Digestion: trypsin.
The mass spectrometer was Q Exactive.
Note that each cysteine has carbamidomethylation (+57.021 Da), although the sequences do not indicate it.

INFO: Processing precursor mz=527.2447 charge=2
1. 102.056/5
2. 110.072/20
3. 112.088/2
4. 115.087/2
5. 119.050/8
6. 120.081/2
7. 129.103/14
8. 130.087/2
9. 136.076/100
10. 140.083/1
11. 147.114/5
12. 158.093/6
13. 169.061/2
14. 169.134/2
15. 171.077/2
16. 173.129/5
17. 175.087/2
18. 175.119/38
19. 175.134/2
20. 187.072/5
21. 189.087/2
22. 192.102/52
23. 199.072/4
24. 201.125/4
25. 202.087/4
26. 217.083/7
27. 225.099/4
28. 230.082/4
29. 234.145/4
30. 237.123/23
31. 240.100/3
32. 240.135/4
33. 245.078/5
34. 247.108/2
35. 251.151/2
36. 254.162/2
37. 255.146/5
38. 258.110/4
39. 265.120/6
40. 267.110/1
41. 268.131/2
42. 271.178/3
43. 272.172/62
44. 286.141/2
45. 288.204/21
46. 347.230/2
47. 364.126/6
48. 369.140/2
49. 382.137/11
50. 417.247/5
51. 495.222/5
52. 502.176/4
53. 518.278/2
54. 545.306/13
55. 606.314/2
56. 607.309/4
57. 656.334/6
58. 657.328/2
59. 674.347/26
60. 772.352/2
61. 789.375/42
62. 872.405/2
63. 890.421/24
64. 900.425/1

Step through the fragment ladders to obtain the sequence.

Precursor m/z = 527.2447, charge = 2+, neutral mass = 1052.475 Da.

y-ion series, C-terminus onward, starting at 19.018 (water plus a proton):
y1 175.119: +156.101 = R
y2 288.204: +113.085 = L/I
y3 417.247: +129.043 = E
y4 545.306: +128.059 = Q
y5 674.347: +129.041 = E
y6 789.375: +115.028 = D
y7 890.421: +101.046 = T
MH+ - last y ion: 163.06 = Y

The peptide comes out as YTDEQEIR, calculated mass 1052.477 Da. The mass differences alone cannot distinguish L from I.

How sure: confident, 99%
Ion assignments:
102.06	immonium E
112.09	immonium R-NH3
136.08	immonium Y
158.09	y1-NH3
175.12	y1
189.09	internal TD-CO
199.07	internal TD-H2O
217.08	internal TD
237.12	a2
240.10	internal EQ-H2O
245.08	internal DE
247.11	b2-H2O
258.11	internal EQ
265.12	b2
271.18	y2-NH3
288.20	y2
417.25	y3
502.18	internal DEQE
545.31	y4
656.33	y5-H2O
657.33	y5-NH3
674.35	y5
772.35	y6-NH3
789.38	y6
872.41	y7-H2O
890.42	y7